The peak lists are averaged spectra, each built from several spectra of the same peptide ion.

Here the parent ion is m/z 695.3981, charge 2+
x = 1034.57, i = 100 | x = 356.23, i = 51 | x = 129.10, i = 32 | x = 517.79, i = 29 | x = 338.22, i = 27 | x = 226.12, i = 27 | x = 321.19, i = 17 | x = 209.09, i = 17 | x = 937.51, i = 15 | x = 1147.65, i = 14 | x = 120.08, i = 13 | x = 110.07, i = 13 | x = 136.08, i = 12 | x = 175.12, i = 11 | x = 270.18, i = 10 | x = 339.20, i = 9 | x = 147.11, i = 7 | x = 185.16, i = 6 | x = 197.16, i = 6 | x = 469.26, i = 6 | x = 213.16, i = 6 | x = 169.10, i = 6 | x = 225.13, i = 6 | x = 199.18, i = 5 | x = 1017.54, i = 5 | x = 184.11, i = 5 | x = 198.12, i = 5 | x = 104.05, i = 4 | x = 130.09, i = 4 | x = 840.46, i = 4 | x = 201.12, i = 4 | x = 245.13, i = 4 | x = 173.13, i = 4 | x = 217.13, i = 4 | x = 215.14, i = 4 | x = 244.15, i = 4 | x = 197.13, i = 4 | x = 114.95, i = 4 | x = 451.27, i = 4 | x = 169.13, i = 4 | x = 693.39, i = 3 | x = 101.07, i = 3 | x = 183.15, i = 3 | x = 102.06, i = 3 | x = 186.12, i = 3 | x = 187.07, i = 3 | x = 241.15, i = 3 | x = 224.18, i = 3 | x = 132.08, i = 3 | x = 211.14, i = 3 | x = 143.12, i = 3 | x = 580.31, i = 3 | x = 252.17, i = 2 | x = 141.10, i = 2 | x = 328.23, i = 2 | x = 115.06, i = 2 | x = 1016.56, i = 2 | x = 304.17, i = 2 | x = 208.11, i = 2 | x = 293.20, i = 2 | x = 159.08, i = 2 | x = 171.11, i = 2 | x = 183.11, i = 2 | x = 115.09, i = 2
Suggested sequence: NKLPPFIEIYR
Probability correct: 99%
Modifications: none; Molecular formula: C67H104N16O16; Calculated monoisotopic mass: 1388.7816 Da; Bonds covered: 8 of 10; Source protein: Acetylornithine deacetylase (argE, P23908); Location: 3-13; Protein's organism: Escherichia coli
Interpreted peaks: 102.06 immonium E, 120.08 immonium F, 136.08 immonium Y, 175.12 y1, 183.15 internal LP-CO, 211.14 internal LP, 217.13 internal PF-CO, 225.13 b2-H2O, 226.12 b2-NH3, 245.13 internal PF, 328.23 a3, 338.22 b3-H2O, 339.20 b3-NH3, 356.23 b3, 451.27 y3, 469.26 y7^2, 517.79 y8^2, 580.31 y4, 693.39 y5, 840.46 y6, 937.51 y7, 1016.56 y8-H2O, 1017.54 y8-NH3, 1034.57 y8, 1147.65 y9

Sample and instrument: organism=Escherichia coli. Fragmentation was done with HCD.